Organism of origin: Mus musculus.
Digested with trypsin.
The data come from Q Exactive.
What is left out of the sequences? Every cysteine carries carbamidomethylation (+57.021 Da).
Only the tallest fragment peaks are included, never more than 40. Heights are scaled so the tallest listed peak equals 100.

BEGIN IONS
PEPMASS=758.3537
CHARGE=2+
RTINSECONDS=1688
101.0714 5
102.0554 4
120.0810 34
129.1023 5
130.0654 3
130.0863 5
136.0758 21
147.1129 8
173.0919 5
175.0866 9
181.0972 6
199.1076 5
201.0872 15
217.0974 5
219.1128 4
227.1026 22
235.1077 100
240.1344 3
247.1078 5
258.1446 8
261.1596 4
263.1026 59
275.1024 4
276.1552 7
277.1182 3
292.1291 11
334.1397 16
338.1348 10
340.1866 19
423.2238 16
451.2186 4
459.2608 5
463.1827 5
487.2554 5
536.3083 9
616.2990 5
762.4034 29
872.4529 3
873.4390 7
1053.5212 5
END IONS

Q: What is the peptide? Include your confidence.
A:
  DFAEYQPELFEK: confident, 99%

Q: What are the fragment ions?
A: [(147.11, "y1"), (276.16, "y2"), (423.22, "y3"), (536.31, "y4"), (762.40, "y6"), (1053.52, "y8"), (263.10, "b2"), (334.14, "b3"), (463.18, "b4"), (129.10, "y1-H2O"), (130.09, "y1-NH3"), (258.14, "y2-H2O"), (872.45, "y7-H2O"), (873.44, "y7-NH3"), (235.11, "a2"), (173.09, "internal AE-CO"), (199.11, "internal PE-CO"), (201.09, "internal AE"), (219.11, "internal FA"), (227.10, "internal PE"), (261.16, "internal LF"), (277.12, "internal FE"), (292.13, "internal YQ"), (340.19, "internal PEL"), (487.26, "internal PELF"), (616.30, "internal PELFE"), (101.07, "Q immonium"), (102.06, "E immonium"), (120.08, "F immonium"), (136.08, "Y immonium")]

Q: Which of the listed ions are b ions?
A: b2, b3 and b4.

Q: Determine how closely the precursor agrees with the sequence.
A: m/z calculated: 758.3537. Resulting error: -0.1 ppm.